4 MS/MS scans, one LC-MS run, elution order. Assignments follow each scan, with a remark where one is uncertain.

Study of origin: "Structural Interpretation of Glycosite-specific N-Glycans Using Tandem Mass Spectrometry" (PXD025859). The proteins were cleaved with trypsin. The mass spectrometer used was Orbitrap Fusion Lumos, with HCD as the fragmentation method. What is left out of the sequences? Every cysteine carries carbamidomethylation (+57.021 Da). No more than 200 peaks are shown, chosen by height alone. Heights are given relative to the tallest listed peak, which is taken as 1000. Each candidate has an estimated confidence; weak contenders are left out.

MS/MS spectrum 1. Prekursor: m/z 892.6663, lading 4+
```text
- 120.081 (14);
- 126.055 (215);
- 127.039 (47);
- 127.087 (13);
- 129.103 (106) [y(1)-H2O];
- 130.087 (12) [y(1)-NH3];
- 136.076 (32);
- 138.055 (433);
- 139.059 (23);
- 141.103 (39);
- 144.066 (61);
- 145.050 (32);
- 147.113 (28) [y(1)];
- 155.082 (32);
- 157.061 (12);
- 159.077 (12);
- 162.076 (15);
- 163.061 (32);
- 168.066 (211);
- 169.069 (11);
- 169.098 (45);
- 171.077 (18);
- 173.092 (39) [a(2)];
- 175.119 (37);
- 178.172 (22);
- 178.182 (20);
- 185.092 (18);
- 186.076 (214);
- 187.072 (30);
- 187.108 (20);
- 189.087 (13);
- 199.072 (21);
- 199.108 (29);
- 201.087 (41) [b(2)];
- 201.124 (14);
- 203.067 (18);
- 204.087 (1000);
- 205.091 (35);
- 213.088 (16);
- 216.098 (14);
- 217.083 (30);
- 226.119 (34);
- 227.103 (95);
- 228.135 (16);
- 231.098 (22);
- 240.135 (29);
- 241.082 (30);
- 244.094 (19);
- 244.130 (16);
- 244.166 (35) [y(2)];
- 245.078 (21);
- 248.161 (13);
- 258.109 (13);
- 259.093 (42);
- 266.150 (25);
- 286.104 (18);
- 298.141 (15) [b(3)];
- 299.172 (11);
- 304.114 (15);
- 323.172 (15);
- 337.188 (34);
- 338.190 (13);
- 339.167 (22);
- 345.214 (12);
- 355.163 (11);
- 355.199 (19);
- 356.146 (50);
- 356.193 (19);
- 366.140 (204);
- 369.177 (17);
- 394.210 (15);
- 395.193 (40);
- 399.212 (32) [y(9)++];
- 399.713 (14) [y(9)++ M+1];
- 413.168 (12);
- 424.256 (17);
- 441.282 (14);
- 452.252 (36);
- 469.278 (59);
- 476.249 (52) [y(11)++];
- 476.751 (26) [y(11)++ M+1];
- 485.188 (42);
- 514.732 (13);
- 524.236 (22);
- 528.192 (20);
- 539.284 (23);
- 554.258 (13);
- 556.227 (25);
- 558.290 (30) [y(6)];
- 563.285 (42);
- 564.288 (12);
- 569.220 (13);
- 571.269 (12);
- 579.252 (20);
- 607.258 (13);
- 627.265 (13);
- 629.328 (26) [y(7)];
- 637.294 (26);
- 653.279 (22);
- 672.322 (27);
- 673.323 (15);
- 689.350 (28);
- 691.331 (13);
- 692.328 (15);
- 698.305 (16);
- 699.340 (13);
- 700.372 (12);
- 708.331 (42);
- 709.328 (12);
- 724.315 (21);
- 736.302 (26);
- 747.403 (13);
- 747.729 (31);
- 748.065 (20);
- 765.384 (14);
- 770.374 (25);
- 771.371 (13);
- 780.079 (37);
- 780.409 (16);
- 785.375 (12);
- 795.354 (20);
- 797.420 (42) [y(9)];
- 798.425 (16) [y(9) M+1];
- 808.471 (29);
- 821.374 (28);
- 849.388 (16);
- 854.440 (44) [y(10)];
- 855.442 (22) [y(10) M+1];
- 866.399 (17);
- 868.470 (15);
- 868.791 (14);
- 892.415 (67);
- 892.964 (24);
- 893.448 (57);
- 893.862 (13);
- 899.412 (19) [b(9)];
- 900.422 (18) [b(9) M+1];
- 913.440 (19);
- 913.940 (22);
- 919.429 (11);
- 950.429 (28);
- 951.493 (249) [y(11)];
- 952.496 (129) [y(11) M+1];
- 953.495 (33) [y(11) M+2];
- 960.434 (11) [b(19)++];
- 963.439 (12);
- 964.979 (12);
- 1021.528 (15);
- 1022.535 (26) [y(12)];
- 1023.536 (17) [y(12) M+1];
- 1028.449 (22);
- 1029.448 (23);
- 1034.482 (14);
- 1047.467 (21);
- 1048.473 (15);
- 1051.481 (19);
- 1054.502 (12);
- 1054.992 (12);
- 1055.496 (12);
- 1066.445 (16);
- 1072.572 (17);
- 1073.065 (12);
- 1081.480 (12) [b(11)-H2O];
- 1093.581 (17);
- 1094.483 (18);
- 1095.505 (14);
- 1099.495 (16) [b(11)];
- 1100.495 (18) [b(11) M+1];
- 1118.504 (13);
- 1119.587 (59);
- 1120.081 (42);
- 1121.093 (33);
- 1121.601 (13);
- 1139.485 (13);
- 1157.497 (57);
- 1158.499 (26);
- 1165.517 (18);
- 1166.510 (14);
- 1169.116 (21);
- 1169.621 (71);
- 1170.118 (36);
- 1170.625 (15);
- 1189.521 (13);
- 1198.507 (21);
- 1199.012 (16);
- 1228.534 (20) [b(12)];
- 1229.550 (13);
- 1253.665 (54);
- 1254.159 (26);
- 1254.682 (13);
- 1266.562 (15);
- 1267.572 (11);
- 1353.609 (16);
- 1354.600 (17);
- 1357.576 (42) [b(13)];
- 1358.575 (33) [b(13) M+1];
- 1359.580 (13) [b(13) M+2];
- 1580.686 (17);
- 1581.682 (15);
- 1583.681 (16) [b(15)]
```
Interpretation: AEPEKSEGAAEEQ[Deamidated]PEPAPAPEQ[Deamidated]EAAAPGPAAGGEAPK (possible); or AEPEKSEGAAEEQ[Deamidated]PEPAPAPEQEAAAPGPAAGGEAPK selected as M+1 (unlikely)
Deamidation and a 13C precursor both add about 1 Da.

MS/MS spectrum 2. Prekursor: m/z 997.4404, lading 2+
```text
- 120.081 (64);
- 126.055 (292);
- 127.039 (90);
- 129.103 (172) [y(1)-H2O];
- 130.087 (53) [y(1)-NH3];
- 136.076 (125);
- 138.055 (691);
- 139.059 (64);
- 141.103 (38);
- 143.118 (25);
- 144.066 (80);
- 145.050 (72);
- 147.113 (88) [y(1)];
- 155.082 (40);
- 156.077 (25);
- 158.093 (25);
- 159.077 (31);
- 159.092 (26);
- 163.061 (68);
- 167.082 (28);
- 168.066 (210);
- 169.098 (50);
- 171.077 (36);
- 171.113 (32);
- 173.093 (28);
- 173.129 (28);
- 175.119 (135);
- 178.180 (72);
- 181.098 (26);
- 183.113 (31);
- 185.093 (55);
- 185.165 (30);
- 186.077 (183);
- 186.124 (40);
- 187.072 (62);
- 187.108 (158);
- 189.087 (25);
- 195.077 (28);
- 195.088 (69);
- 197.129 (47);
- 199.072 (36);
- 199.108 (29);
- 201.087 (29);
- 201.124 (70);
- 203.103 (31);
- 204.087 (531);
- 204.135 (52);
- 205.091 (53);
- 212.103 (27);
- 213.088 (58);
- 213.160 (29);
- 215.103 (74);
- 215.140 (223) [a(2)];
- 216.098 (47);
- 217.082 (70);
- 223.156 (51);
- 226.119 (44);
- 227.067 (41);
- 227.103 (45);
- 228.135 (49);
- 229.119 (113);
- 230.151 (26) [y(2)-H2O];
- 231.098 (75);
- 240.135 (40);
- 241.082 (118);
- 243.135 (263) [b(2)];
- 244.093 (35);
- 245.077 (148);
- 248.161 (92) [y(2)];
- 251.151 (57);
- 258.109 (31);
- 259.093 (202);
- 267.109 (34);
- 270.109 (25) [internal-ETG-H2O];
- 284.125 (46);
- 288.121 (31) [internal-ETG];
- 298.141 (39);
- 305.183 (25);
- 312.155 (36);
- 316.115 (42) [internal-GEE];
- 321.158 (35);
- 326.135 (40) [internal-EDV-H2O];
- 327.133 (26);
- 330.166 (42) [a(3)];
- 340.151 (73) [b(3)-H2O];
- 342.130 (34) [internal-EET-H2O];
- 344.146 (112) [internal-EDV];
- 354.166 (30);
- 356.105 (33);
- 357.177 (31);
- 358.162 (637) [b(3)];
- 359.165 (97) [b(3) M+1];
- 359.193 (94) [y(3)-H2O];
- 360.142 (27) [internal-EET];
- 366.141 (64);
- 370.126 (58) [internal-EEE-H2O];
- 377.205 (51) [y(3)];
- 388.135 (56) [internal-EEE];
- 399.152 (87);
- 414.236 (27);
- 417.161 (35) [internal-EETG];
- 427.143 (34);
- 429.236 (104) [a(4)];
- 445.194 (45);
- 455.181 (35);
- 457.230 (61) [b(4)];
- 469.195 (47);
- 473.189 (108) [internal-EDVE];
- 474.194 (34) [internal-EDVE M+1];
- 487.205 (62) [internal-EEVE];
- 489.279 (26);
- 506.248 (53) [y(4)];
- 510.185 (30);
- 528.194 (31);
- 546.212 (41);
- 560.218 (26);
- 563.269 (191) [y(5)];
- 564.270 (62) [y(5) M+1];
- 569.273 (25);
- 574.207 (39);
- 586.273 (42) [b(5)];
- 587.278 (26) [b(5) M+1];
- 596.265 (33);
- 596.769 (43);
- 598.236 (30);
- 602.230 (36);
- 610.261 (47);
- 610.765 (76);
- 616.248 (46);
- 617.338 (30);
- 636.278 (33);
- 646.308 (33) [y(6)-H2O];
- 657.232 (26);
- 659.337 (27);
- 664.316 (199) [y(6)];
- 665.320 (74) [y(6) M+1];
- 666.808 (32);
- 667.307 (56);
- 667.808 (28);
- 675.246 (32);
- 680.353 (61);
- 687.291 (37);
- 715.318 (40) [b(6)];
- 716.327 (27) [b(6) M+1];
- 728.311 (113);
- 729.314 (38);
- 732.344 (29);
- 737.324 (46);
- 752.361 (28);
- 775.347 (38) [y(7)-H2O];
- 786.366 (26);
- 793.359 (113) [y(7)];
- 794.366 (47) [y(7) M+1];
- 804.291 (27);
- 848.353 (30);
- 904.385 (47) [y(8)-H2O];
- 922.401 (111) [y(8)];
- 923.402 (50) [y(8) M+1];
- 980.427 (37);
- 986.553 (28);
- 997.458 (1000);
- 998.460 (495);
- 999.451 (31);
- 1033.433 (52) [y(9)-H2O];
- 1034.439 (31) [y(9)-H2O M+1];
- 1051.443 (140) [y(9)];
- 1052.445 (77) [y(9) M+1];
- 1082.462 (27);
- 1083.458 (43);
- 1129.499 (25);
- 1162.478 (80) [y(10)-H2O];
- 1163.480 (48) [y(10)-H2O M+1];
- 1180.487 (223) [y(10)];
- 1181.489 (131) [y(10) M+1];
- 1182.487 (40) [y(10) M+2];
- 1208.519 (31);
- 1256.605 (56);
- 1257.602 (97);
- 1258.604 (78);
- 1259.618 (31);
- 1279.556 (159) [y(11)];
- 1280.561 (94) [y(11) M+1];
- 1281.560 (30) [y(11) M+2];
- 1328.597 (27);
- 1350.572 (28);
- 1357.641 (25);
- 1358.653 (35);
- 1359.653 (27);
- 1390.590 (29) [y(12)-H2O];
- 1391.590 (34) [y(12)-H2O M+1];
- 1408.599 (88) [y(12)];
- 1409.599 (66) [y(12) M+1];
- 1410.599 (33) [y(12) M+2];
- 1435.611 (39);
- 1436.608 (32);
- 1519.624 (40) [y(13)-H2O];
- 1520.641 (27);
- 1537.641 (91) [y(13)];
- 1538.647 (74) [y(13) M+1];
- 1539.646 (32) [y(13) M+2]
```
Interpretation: LEDVEEVEEEETGEETK (confident)
Mods: none; Monoisotopic mass: 1992.8535 Da; Share of listed intensity explained: 37%; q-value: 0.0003

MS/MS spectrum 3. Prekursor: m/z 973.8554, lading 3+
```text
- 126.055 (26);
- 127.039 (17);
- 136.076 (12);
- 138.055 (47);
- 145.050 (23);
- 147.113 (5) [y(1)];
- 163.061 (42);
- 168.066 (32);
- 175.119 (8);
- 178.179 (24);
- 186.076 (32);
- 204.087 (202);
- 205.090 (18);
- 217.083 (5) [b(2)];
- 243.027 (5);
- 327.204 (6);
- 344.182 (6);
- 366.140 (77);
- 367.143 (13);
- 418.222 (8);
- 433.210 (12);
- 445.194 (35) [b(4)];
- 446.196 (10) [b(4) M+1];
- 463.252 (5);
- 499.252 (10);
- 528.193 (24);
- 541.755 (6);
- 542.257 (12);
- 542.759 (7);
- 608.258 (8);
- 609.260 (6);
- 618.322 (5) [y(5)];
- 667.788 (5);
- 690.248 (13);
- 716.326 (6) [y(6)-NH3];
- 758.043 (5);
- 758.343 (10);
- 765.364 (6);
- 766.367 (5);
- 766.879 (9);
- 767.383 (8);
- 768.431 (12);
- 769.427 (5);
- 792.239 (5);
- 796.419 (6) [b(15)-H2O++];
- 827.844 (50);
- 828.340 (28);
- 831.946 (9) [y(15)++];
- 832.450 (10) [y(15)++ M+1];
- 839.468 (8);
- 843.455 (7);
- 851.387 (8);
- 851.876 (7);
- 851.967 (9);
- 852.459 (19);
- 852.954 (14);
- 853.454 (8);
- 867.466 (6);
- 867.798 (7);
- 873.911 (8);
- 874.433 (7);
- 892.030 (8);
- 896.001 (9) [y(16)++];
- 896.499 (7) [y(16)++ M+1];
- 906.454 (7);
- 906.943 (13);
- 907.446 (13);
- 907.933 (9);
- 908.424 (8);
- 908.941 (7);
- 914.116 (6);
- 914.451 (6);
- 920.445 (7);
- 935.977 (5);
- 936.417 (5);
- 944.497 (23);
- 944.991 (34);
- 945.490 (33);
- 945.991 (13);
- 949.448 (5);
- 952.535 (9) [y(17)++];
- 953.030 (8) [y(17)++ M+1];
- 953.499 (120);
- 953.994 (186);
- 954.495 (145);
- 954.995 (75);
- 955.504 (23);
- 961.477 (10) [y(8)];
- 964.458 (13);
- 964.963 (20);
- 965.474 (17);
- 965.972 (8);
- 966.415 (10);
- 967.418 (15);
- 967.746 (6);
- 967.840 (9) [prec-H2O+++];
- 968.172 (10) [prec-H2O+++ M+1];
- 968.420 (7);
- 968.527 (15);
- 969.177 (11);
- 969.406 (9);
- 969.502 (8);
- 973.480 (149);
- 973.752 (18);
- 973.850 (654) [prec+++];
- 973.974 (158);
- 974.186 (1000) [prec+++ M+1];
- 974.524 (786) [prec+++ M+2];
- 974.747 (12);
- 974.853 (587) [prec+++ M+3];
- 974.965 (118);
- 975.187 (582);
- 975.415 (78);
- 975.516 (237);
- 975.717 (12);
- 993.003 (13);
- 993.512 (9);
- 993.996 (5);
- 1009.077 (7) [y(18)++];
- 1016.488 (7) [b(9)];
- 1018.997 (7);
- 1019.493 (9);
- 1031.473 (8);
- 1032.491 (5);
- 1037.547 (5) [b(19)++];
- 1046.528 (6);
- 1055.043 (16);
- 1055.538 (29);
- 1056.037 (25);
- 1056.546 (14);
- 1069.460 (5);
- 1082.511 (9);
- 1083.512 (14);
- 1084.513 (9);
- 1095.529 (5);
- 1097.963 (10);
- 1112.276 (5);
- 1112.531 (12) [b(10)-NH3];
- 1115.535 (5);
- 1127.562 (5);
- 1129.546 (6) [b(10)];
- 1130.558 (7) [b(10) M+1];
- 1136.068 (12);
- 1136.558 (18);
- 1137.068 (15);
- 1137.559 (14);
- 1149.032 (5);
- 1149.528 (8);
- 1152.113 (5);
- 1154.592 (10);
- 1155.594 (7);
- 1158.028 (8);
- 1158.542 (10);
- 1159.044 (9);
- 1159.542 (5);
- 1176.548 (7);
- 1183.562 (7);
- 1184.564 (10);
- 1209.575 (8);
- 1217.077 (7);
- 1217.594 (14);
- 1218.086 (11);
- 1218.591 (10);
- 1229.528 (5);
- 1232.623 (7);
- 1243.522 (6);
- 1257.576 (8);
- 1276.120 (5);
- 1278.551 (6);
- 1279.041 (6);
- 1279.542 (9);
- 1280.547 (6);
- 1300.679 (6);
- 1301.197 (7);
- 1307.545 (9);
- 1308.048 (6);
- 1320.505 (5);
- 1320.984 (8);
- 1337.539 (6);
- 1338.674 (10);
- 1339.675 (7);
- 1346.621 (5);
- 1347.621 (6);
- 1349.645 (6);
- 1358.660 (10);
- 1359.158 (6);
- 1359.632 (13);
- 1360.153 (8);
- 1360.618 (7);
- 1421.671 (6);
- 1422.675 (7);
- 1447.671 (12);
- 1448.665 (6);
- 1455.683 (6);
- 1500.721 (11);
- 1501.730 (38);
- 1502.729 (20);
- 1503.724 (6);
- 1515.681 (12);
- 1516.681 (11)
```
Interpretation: SQ[Deamidated]VETEDLILKPGVVHVIDIDRGEEK (unlikely)

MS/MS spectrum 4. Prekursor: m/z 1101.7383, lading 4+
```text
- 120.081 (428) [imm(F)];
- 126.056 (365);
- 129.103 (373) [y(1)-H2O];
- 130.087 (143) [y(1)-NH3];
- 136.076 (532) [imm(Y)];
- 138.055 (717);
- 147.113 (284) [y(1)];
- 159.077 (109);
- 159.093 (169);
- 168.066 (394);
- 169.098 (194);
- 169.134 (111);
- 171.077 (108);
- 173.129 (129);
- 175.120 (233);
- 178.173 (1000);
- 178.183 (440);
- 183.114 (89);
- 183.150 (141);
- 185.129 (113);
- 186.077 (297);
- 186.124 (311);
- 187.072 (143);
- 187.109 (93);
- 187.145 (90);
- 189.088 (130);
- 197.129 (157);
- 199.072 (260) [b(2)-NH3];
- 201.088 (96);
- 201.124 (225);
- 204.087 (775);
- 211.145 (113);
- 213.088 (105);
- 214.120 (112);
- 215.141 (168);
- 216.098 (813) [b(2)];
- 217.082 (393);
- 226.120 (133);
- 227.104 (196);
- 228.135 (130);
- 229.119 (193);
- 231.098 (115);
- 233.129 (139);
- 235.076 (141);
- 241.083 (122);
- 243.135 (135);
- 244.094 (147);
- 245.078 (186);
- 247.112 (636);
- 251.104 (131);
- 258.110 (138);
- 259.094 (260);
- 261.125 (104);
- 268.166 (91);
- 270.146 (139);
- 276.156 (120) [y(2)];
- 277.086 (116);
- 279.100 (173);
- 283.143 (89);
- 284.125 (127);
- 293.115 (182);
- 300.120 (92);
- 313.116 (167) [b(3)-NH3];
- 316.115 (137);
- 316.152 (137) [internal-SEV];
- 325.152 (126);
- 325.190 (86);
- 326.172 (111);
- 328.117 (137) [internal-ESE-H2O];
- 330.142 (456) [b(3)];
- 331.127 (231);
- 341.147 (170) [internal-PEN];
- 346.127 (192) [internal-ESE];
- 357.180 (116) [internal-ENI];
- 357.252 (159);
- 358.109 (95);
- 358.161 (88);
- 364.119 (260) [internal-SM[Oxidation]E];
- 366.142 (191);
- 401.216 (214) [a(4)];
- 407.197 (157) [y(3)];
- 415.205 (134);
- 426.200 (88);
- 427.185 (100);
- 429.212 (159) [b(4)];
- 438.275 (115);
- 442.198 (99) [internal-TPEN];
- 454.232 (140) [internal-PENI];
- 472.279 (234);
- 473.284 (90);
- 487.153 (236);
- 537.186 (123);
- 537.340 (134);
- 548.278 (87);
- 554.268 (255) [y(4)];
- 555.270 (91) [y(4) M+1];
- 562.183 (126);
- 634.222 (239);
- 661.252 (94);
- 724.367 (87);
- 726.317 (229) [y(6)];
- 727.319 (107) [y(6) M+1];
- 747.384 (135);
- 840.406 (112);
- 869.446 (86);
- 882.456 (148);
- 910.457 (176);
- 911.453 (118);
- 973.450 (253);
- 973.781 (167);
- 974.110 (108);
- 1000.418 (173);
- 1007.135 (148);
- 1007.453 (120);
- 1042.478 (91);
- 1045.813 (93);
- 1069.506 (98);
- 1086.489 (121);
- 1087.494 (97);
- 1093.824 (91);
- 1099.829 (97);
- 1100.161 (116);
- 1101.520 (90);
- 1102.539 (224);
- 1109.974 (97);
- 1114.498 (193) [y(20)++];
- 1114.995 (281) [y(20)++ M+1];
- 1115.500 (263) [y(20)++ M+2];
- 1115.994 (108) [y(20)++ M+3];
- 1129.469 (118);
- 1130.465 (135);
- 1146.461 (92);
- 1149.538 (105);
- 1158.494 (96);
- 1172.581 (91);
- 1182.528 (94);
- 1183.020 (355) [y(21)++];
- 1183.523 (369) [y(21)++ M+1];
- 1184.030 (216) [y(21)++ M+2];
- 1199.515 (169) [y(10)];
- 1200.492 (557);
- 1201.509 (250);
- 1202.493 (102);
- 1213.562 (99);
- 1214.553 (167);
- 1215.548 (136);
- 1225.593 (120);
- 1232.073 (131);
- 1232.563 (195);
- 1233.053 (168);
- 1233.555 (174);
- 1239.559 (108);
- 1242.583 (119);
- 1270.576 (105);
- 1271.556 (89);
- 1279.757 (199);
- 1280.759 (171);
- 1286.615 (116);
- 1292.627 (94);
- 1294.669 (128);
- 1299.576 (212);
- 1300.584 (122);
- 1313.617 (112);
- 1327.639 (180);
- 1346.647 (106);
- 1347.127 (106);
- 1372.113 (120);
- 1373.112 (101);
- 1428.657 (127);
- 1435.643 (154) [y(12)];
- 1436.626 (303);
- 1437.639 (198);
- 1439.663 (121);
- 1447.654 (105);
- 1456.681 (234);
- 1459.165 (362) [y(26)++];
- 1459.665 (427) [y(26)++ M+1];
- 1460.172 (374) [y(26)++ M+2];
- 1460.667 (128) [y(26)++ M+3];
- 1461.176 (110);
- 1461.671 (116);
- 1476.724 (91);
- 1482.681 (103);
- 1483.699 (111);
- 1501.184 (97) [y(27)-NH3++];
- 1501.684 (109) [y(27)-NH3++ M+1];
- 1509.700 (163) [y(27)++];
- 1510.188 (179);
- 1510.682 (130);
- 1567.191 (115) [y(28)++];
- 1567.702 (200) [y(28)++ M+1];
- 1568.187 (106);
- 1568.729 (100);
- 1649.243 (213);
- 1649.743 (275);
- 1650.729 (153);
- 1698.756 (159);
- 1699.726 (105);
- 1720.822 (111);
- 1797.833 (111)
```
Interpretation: SQNVSM[Oxidation]ESEVYDTPENIVHGSGSQ[Deamidated]LFDHVAECLGDFMEK selected as M+1 (probable)
Mods: oxidation on M6 and deamidation on Q24; Monoisotopic mass: 4401.8988 Da; Share of listed intensity explained: 28%